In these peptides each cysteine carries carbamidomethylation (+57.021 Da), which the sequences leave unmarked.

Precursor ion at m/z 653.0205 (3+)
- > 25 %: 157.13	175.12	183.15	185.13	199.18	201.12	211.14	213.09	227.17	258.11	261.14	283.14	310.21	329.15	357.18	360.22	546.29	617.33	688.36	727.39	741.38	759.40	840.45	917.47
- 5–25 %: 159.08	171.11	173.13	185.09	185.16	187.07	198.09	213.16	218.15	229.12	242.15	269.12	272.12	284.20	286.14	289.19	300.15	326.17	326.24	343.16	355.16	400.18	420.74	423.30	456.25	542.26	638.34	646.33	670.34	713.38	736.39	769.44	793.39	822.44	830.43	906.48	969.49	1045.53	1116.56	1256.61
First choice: ILVGDGDAVEFGTPLVIIE 90%
Modifications: none
Chemical formula: C90H145N19O29
Mass error: -3.0 ppm
Explained intensity: 34%
Protein match: Biotin carboxyl carrier protein of acetyl-CoA carboxylase (accB, Q5LUP2)
Residues: 146-164
Taxon: Ruegeria pomeroyi
Marked peaks: a(2) = 199.18 | b(2) = 227.17 | y(2) = 261.14 | int VGD = 272.12 | int DAV = 286.14 | int AVE = 300.15 | int PLV = 310.21 | b(3) = 326.24 | int VGDG = 329.15 | int GDAV = 343.16 | int PLVI = 423.30 | b(7) = 670.34 | b(8) = 741.38 | b(9)-H2O = 822.44 | b(9) = 840.45 | b(10) = 969.49 | b(11) = 1116.56 | b(13)-H2O = 1256.61
Probably mixed in: ALGDVTVLAAGASAAAAGEAAAK/3 at m/z 652.68, with b(2) = 185.13 | y(2) = 218.15 | b(3) = 242.15 | y(3) = 289.19 | b(4) = 357.18 | y(4) = 360.22 | b(5) = 456.25 | y(6) = 546.29 | y(7) = 617.33 | y(8) = 688.36 | y(9) = 759.40 | y(10) = 830.43 | y(11) = 917.47 | y(13) = 1045.53

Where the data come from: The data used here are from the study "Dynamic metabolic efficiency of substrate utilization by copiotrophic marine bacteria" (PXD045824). Species listed for the study: Alteromonas macleodii and Ruegeria pomeroyi DSS-3. The proteins underwent trypsin digestion. Data acquired on Orbitrap Fusion.